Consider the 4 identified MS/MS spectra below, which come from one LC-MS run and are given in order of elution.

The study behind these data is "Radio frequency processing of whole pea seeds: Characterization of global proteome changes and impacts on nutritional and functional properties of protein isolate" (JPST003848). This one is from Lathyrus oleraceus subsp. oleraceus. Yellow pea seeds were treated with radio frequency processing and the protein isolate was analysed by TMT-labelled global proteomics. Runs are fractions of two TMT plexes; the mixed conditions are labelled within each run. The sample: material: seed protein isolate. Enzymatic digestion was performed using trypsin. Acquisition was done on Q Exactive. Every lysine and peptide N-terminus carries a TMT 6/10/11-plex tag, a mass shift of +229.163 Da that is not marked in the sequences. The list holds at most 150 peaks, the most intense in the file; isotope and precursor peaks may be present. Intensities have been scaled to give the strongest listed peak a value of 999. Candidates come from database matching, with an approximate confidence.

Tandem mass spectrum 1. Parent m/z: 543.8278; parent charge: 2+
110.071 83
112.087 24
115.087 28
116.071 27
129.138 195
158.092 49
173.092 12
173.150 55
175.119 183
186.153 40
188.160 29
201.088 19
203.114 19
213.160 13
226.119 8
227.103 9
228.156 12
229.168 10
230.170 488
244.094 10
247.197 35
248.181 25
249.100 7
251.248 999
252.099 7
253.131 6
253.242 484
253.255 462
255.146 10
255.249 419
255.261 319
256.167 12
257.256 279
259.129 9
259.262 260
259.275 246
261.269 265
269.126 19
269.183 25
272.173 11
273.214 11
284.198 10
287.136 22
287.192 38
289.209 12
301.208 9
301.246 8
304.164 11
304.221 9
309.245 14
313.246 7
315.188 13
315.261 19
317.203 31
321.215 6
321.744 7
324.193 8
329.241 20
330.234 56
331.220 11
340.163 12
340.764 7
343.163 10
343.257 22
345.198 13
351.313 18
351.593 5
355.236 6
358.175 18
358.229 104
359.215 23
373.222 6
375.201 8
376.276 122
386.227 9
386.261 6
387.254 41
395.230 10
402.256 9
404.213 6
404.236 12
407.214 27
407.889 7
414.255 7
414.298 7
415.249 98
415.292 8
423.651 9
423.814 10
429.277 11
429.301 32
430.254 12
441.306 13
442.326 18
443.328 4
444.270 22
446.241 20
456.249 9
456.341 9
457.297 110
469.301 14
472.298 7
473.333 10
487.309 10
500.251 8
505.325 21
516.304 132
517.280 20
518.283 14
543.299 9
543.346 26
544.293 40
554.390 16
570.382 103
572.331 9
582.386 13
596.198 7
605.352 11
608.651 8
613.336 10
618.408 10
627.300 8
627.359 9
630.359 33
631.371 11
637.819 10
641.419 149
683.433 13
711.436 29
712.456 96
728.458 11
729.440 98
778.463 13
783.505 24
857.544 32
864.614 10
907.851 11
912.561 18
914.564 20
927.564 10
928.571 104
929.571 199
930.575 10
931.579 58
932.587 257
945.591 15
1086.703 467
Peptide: QVLAAAER, probability 90%
Bond coverage: 7 of 7
Annotated peaks: 175.119: y(1), 304.164: y(2), 375.201: y(3), 446.241: y(4), 630.359: y(6), 358.229: b(1), 457.297: b(2), 570.382: b(3), 641.419: b(4), 712.456: b(5), 158.092: y(1)-NH3, 287.136: y(2)-NH3, 358.175: y(3)-NH3, 500.251: y(5)-NH3, 613.336: y(6)-NH3, 330.234: a(1), 429.301: a(2), 112.087: imm. R-NH3, 230.170: whole tag, 129.138: reporter

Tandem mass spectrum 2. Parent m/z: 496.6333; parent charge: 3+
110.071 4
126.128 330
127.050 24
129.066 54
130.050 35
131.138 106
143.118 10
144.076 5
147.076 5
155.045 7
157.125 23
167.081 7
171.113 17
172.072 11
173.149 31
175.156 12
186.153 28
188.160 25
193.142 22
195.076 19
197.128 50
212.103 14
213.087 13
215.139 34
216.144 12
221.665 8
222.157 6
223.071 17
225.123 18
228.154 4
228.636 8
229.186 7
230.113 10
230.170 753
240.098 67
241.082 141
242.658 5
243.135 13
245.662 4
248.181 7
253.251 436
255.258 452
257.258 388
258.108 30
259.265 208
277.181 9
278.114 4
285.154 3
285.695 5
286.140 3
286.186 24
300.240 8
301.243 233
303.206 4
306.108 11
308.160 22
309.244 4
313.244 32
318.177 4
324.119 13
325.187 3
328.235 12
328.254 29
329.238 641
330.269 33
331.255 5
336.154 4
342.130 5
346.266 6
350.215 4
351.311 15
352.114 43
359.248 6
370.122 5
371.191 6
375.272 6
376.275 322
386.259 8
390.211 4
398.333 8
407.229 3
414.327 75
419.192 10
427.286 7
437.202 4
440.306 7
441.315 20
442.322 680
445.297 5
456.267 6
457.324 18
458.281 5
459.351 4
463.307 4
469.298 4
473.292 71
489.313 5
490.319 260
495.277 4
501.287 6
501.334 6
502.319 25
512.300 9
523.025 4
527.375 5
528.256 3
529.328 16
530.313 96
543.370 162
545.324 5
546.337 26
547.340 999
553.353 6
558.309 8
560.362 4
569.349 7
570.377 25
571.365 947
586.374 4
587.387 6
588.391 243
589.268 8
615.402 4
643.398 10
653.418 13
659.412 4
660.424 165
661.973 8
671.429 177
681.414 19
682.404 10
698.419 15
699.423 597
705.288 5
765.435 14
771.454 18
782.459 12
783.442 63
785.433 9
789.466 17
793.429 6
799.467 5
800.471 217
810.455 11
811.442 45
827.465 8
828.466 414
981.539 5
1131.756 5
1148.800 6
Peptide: VLEQELGNK, probability 99%
Bond coverage: 8 of 8
Annotated peaks: 376.275: y(1), 490.319: y(2), 245.662: y(2)++, 547.340: y(3), 660.424: y(4), 789.466: y(5), 329.238: b(1), 442.322: b(2), 571.365: b(3), 699.423: b(4), 828.466: b(5), 359.248: y(1)-NH3, 473.292: y(2)-NH3, 529.328: y(3)-H2O, 530.313: y(3)-NH3, 643.398: y(4)-NH3, 771.454: y(5)-H2O, 553.353: b(3)-H2O, 681.414: b(4)-H2O, 682.404: b(4)-NH3, 810.455: b(5)-H2O, 811.442: b(5)-NH3, 981.539: b(7)-NH3, 301.243: a(1), 414.327: a(2), 543.370: a(3), 671.429: a(4), 800.471: a(5), 143.118: internal LG-CO, 144.076: internal GN-CO, 171.113: internal LG, 172.072: internal GN, 215.139: internal LE-CO, 225.123: internal LE-H2O, 230.113: internal EQ-CO, 240.098: internal EQ-H2O, 243.135: internal LE, 258.108: internal EQ, 285.154: internal LGN, 371.191: internal LEQ, 230.170: whole tag, 126.128: reporter, 131.138: reporter, 216.144: internal LE-CO isotope

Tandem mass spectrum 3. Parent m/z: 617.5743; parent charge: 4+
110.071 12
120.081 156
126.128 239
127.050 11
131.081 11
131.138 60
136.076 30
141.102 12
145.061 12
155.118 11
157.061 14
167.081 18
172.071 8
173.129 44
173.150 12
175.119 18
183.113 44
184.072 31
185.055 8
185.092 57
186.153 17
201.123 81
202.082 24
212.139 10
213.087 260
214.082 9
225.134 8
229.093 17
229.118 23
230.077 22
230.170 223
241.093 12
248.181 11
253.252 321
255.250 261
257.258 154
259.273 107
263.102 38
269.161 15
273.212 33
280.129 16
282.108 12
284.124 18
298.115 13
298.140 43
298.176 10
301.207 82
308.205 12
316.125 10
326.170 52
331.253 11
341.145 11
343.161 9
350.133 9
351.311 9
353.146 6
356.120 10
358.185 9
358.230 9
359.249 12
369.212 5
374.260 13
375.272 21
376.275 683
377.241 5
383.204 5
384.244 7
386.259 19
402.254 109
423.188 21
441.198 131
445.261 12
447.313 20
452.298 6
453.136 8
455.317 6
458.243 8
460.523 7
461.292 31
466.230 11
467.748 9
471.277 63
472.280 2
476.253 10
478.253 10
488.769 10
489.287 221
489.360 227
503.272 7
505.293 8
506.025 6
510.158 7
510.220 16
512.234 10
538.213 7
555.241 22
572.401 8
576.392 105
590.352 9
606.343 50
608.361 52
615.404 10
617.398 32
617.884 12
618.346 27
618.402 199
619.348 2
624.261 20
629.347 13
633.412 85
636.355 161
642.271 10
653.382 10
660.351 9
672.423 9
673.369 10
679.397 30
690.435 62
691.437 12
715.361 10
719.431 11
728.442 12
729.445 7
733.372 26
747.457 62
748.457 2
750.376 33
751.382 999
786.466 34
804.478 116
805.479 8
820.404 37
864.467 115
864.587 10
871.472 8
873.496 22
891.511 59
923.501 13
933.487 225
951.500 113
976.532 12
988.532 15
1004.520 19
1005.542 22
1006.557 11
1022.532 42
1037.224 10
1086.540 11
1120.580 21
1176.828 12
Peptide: ATSFDLSAPDLDNSGGGGSIK, probability 99%
Bond coverage: 17 of 20
Annotated peaks: 376.275: y(1), 489.360: y(2), 576.392: y(3), 633.412: y(4), 690.435: y(5), 747.457: y(6), 804.478: y(7), 891.511: y(8), 1120.580: y(10), 301.207: b(1), 402.254: b(2), 489.287: b(3), 636.355: b(4), 751.382: b(5), 864.467: b(6), 951.500: b(7), 1022.532: b(8), 359.249: y(1)-NH3, 615.404: y(4)-H2O, 308.205: y(4)-H2O++, 672.423: y(5)-H2O, 786.466: y(7)-H2O, 873.496: y(8)-H2O, 988.532: y(9)-NH3, 750.376: y(14)-NH3++, 384.244: b(2)-H2O, 471.277: b(3)-H2O, 733.372: b(5)-H2O, 933.487: b(7)-H2O, 1004.520: b(8)-H2O, 273.212: a(1), 374.260: a(2), 461.292: a(3), 608.361: a(4), 923.501: a(7), 127.050: internal SG-H2O, 145.061: internal SG, 172.071: internal GGG, 173.129: internal LS-CO, 183.113: internal LS-H2O, 184.072: internal NS-H2O, 185.092: internal PD-CO, 201.123: internal LS, 202.082: internal NS, 213.087: internal PD, 229.093: internal GGGG, 229.118: internal DL, 230.077: internal DN, 263.102: internal FD, 284.124: internal APD, 316.125: internal NSGG, 326.170: internal PDL, 343.161: internal LDN, 350.133: internal SFD, 369.212: internal LSAP, 441.198: internal PDLD, 555.241: internal PDLDN, 642.271: internal PDLDNS, 120.081: imm. F, 230.170: whole tag, 126.128: reporter, 131.138: reporter, 472.280: b(3)-H2O isotope, 691.437: y(5) isotope, 748.457: y(6) isotope, 805.479: y(7) isotope

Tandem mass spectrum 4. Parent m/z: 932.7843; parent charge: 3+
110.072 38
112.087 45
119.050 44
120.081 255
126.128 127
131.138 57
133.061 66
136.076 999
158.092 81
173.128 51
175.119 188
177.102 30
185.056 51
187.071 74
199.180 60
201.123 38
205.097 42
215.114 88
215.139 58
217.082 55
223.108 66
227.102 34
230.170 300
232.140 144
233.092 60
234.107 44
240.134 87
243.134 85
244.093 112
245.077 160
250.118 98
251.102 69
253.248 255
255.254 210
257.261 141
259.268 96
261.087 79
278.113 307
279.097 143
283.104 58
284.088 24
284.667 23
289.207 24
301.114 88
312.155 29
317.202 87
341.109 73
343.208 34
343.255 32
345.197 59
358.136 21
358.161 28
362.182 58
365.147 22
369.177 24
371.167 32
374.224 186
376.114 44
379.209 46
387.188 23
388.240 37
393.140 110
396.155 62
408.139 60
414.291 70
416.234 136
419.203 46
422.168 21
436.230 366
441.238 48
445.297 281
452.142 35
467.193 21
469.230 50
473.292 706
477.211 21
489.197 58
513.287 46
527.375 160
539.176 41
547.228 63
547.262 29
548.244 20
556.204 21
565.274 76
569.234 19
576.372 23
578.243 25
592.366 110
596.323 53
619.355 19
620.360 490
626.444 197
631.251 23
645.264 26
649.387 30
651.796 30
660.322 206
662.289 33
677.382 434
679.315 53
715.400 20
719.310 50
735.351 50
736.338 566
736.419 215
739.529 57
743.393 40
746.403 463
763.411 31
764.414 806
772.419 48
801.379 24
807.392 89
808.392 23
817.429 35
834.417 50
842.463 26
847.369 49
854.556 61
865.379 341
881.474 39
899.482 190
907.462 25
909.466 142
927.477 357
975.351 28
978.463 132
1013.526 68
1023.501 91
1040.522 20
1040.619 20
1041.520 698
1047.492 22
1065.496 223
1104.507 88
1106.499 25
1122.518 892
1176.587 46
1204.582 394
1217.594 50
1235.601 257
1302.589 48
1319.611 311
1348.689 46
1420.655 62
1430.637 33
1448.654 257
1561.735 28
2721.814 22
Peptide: SGVFGSYNYDELIGSLEGNEGFGR, probability 99%
Bond coverage: 23 of 23
Annotated peaks: 175.119: y(1), 232.140: y(2), 379.209: y(3), 436.230: y(4), 565.274: y(5), 679.315: y(6), 736.338: y(7), 865.379: y(8), 978.463: y(9), 1065.496: y(10), 1122.518: y(11), 1235.601: y(12), 1348.689: y(13), 317.202: b(1), 374.224: b(2), 473.292: b(3), 620.360: b(4), 677.382: b(5), 764.414: b(6), 927.477: b(7), 1041.520: b(8), 1204.582: b(9), 1319.611: b(10), 1448.654: b(11), 1561.735: b(12), 158.092: y(1)-NH3, 215.114: y(2)-NH3, 362.182: y(3)-NH3, 419.203: y(4)-NH3, 547.262: y(5)-H2O, 548.244: y(5)-NH3, 662.289: y(6)-NH3, 719.310: y(7)-NH3, 847.369: y(8)-H2O, 1047.492: y(10)-H2O, 1104.507: y(11)-H2O, 1217.594: y(12)-H2O, 746.403: b(6)-H2O, 909.466: b(7)-H2O, 1023.501: b(8)-H2O, 1302.589: b(10)-NH3, 1430.637: b(11)-H2O, 289.207: a(1), 445.297: a(3), 592.366: a(4), 649.387: a(5), 736.419: a(6), 899.482: a(7), 1013.526: a(8), 1176.587: a(9), 1420.655: a(11), 173.128: internal SL-CO, 177.102: internal FG-CO, 187.071: internal EG, 201.123: internal SL, 205.097: internal FG, 215.139: internal EL-CO, 217.082: internal DE-CO, 223.108: internal SY-CO, 233.092: internal SY-H2O, 243.134: internal EL, 244.093: internal NE, 245.077: internal DE, 250.118: internal YN-CO, 251.102: internal SY, 278.113: internal YN, 279.097: internal YD, 283.104: internal EGN-H2O, 301.114: internal EGN, 358.136: internal GNEG, 358.161: internal DEL, 365.147: internal SYN, 387.188: internal GSLE, 393.140: internal NYD, 408.139: internal YDE, 422.168: internal GSYN, 556.204: internal YNYD, 112.087: imm. R-NH3, 120.081: imm. F, 136.076: imm. Y, 230.170: whole tag, 126.128: reporter, 131.138: reporter